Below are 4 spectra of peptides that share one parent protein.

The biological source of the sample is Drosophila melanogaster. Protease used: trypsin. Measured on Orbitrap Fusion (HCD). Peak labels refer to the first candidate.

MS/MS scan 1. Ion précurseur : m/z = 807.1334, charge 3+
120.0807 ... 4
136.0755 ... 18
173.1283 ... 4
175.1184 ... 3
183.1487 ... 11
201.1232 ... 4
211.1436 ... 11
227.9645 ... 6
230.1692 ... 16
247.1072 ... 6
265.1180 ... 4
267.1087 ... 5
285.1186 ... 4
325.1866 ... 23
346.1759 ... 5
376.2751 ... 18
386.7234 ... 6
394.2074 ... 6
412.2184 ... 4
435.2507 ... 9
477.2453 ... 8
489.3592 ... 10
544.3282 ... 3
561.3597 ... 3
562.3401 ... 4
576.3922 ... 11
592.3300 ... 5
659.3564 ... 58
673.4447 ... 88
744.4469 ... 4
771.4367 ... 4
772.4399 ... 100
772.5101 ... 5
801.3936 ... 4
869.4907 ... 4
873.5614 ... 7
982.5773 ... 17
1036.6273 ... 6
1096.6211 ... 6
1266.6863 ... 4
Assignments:
y1+ +K[TMT6plex]: 376.2751
y2+ +L: 489.3592
y3+ +S: 576.3922
y4+ +P: 673.4447
y5+ +V: 772.5101
y6+ +T: 873.5614
y7+ +Y: 1036.6273
b3+ +[TMT6plex]-TVN: 544.3282
b4+ +D: 659.3564
b5+ +I: 772.4399
b6+ +P: 869.4907
b7+ +I: 982.5773
b8+ +N: 1096.6211
b10-H2O+: 1266.6863
a5+: 744.4469
int. TV-CO: 173.1283
int. IP-CO: 183.1487
int. TV: 201.1232
int. IP: 211.1436
int. YT-H2O: 247.1072
int. YT: 265.1180
int. PIN: 325.1866
int. PINS: 412.2184
immonium Y: 136.0755
cleaved tag: 230.1692
Match: [TMT6plex]-TVNDIPINSTVYTVPSLK[TMT6plex]
P(correct): 99%

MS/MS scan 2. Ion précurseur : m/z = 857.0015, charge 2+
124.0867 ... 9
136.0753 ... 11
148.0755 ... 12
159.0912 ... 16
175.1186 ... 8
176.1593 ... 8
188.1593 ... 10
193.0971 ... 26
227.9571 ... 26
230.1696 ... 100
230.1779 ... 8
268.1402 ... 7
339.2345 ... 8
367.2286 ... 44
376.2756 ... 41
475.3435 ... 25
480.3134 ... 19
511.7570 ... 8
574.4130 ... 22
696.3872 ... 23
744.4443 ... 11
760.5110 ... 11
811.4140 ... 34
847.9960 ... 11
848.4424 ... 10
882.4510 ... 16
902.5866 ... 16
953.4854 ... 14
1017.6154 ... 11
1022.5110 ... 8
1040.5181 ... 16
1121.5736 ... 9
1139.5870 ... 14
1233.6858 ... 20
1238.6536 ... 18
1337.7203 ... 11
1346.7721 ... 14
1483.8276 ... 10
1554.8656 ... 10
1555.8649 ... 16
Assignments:
y1+ +K[TMT6plex]: 376.2756
y2+ +V: 475.3435
y3+ +V: 574.4130
y5+ +SV: 760.5110
y7+ +AA: 902.5866
y8+ +D: 1017.6154
y10+ +TD: 1233.6858
y11+ +L: 1346.7721
b1+ +[TMT6plex]-H: 367.2286
b2+ +L: 480.3134
b4+ +TD: 696.3872
b5+ +D: 811.4140
b6+ +A: 882.4510
b7+ +A: 953.4854
b8+ +S: 1040.5181
b9+ +V: 1139.5870
b10+ +V: 1238.6536
b11+ +V: 1337.7203
b8-H2O+: 1022.5110
b8-H2O++: 511.7570
b9-H2O+: 1121.5736
a1+: 339.2345
precursor-H2O++: 847.9960
cleaved tag: 230.1696
Match: [TMT6plex]-HLTDDAASVVVK[TMT6plex]
P(correct): 99%

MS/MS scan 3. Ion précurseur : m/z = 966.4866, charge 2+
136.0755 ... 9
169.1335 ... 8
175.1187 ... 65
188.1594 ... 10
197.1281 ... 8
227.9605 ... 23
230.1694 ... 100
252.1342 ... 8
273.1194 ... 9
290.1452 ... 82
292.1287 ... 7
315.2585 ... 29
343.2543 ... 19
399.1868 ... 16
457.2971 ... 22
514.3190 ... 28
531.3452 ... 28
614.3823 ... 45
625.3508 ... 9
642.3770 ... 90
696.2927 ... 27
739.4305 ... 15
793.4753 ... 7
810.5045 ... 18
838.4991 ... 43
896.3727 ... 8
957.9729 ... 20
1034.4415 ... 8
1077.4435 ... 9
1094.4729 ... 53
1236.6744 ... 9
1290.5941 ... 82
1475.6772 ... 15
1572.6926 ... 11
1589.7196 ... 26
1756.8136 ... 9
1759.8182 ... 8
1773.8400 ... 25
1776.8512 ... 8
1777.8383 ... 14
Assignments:
y1+ +R: 175.1187
y2+ +D: 290.1452
y5+ +YQD: 696.2927
y7+ +AE: 896.3727
y9+ +PT: 1094.4729
y11+ +PV: 1290.5941
y13+ +GQ: 1475.6772
y14+ +N: 1589.7196
b1+ +[TMT6plex]-I: 343.2543
b2+ +N: 457.2971
b3+ +G: 514.3190
b4+ +Q: 642.3770
b5+ +P: 739.4305
b6+ +V: 838.4991
b10+: 1236.6744
y2-NH3+: 273.1194
y9-NH3+: 1077.4435
y14-NH3+: 1572.6926
b4-NH3+: 625.3508
a1+: 315.2585
a4+: 614.3823
a6+: 810.5045
precursor-NH3++: 957.9729
int. PV-CO: 169.1335
int. PV: 197.1281
int. YQ: 292.1287
int. PTAE: 399.1868
immonium Y: 136.0755
cleaved tag: 230.1694
Match: [TMT6plex]-INGQPVPTAEYQDDR
P(correct): 99%

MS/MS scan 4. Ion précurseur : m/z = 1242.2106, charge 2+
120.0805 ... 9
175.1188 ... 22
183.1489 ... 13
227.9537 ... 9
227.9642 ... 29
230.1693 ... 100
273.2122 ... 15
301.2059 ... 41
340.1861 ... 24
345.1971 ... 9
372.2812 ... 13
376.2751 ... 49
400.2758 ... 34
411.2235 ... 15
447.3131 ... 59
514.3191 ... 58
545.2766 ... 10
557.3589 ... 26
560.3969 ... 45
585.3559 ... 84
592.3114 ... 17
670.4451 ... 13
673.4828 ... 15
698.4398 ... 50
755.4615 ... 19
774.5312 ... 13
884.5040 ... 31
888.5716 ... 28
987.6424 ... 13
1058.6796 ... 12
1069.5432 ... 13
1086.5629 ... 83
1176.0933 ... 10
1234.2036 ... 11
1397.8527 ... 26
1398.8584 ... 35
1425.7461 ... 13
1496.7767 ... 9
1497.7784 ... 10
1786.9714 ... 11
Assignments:
y1+ +K[TMT6plex]: 376.2751
y2+ +A: 447.3131
y3+ +I: 560.3969
y4+ +I: 673.4828
y5+ +T: 774.5312
y6+ +N: 888.5716
y7+ +V: 987.6424
y8+ +A: 1058.6796
y11+ +PLE: 1397.8527
b1+ +[TMT6plex]-A: 301.2059
b2+ +V: 400.2758
b3+ +N: 514.3191
b4+ +A: 585.3559
b5+ +I: 698.4398
b6+ +G: 755.4615
b7+ +E: 884.5040
b9+ +SD: 1086.5629
b12+ +PLE: 1425.7461
b13+ +A: 1496.7767
b9-NH3+: 1069.5432
a1+: 273.2122
a2+: 372.2812
a4+: 557.3589
a5+: 670.4451
int. PLE: 340.1861
int. PLEA: 411.2235
cleaved tag: 230.1693
y11+ M+1: 1398.8584
b13+ M+1: 1497.7784
Match: [TMT6plex]-AVNAIGESDPLEAVNTIIAK[TMT6plex]
P(correct): 99%

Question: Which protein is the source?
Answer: Bent, isoform F (bt, D1YSG0).